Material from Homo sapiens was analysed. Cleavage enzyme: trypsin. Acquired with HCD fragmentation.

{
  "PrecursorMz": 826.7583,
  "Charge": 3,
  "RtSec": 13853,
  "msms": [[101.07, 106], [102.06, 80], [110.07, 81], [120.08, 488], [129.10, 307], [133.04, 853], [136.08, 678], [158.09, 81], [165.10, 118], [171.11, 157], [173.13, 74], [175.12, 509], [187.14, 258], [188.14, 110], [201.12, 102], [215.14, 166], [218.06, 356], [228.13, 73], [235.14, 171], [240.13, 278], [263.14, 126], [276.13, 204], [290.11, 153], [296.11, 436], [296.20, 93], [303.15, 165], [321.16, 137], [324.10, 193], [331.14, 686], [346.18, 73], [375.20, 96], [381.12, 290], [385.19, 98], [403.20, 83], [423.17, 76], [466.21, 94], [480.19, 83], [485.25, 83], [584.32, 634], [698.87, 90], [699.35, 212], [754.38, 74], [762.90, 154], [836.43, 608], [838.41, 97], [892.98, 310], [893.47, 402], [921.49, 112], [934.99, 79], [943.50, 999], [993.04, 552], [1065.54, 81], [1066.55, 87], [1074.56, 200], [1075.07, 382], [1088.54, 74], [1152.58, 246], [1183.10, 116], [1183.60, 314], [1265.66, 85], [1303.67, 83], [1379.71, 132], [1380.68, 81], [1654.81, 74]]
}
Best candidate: IGC[Carbamidomethyl]YVTIFQNISNLRDVFYR (prob. 99%)
Modifications: carbamidomethylation on C3
Calculated monoisotopic mass: 2477.2526 Da
Protein: Bridging integrator 2 (BIN2, Q9UBW5)
Protein positions: 203-222
Species: Homo sapiens
Precursor neutral mass: 2477.253 Da
Assigned peaks: 175.12 is y1+, 485.25 is y3+, 584.32 is y4+, 699.35 is y5+, 698.87 is y11++, 762.90 is y12++, 836.43 is y13++, 892.98 is y14++, 943.50 is y15++, 993.04 is y16++, 1074.56 is y17++, 1183.10 is y19++, 171.11 is b2+, 331.14 is b3+, 1152.58 is b19++, 158.09 is y1-NH3+, 321.16 is y2-NH3+, 1065.54 is y8-NH3+, 1265.66 is y10-NH3+, 1379.71 is y11-NH3+, 754.38 is y12-NH3++, 934.99 is y15-NH3++, 303.15 is a3+, 173.13 is internal VT-CO, 187.14 is internal TI-CO, 201.12 is internal VT, 215.14 is internal TI, 218.06 is internal GC[Carbamidomethyl], 228.13 is internal NI, 235.14 is internal YV-CO, 263.14 is internal YV, 276.13 is internal FQ, 296.11 is internal C[Carbamidomethyl]Y-CO, 324.10 is internal C[Carbamidomethyl]Y, 381.12 is internal GC[Carbamidomethyl]Y, 423.17 is internal C[Carbamidomethyl]YV, 480.19 is internal GC[Carbamidomethyl]YV, 101.07 is imm(Q), 120.08 is imm(F), 133.04 is imm(C(cam)), 136.08 is imm(Y), 893.47 is y14++ 13C, 1066.55 is y8-NH3+ 13C, 1075.07 is y17++ 13C, 1183.60 is y19++ 13C